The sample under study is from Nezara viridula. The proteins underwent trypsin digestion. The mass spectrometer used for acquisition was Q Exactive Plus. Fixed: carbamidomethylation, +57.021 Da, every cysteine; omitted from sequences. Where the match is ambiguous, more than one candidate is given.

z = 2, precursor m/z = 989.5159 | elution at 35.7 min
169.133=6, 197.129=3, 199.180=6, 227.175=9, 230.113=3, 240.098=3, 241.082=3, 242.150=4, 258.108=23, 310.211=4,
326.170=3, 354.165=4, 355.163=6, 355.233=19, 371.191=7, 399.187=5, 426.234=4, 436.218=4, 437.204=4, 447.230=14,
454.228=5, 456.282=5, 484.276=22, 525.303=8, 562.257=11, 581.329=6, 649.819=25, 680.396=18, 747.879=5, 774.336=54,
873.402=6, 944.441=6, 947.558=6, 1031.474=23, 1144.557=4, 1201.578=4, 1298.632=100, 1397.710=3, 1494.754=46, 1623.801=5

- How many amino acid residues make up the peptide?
  Peptide length = 19 residues.

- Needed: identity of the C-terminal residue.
  R, arginine.

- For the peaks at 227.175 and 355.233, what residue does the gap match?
  Subtraction gives 128.058, which matches the residue mass of glutamine (Q) (128.059).

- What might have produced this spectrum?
  LLQEPVPGISAVPDDSNAR
Confidence: almost certain, 99%

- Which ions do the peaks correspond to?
  y4 447.230, y5 562.257, y7 774.336, y8 873.402, y9 944.441, y10 1031.474, y11 1144.557, y12 1201.578, y13 1298.632, y13^2 649.819, y14 1397.710, y15 1494.754, y15^2 747.879, y16 1623.801, b2 227.175, b3 355.233, b4 484.276, b5 581.329, b6 680.396, b9 947.558, a2 199.180, a4 456.282, int PV-CO 169.133, int PV 197.129, int QE-CO 230.113, int QE-H2O 240.098, int LQ 242.150, int QE 258.108, int EPV 326.170, int QEP 355.163, int LQE 371.191, int PGISA 426.234, int QEPV 454.228, int PGISAV 525.303